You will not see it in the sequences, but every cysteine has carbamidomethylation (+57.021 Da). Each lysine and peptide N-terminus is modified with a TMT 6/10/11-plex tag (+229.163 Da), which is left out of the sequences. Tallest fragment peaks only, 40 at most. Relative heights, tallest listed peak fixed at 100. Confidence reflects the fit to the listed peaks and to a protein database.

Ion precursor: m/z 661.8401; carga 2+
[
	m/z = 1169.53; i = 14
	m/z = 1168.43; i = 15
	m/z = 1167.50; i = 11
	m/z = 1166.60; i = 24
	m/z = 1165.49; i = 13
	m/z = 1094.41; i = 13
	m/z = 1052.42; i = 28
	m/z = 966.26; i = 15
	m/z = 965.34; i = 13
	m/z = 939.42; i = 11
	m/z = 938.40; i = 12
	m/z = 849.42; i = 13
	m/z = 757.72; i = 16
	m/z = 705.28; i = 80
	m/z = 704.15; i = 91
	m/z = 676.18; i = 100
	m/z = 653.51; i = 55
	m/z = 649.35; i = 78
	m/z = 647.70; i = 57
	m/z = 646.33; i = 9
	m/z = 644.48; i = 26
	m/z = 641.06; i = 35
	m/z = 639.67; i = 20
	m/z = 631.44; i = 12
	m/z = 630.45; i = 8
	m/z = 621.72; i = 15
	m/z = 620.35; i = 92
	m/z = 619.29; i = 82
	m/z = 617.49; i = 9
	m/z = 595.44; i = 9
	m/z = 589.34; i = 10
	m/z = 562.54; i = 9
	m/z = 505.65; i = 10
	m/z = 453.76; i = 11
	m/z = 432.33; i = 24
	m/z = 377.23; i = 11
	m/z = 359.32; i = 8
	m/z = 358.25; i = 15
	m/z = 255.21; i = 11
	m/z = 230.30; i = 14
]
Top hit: QCADSFIPR - 0.95
Modified residues: only the fixed ones; Molecular formula: C54[13C]4H92N15[15N]O17S; Calculated mass: 1321.6652 Da; Error: +0.4 ppm; Explained intensity: 20%; Bonds covered: 4 of 8; Precursor neutral mass: 1321.666 Da
Fragment assignments: 358.25 b1, 589.34 b3, 619.29 y5, 704.15 b4, 938.40 b6, 965.34 y8

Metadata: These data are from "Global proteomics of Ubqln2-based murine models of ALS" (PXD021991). Species listed for the study: Homo sapiens and Mus musculus. The sample: material: hippocampus; tmt channels: Ubqln2 knockout and wild type littermates mixed; method: TMT10-plex SPS-MS3, Orbitrap Fusion; fraction: 3. Digestion was done with trypsin. Fragmentation: CID. Fragment tolerance: 0.5 m/z.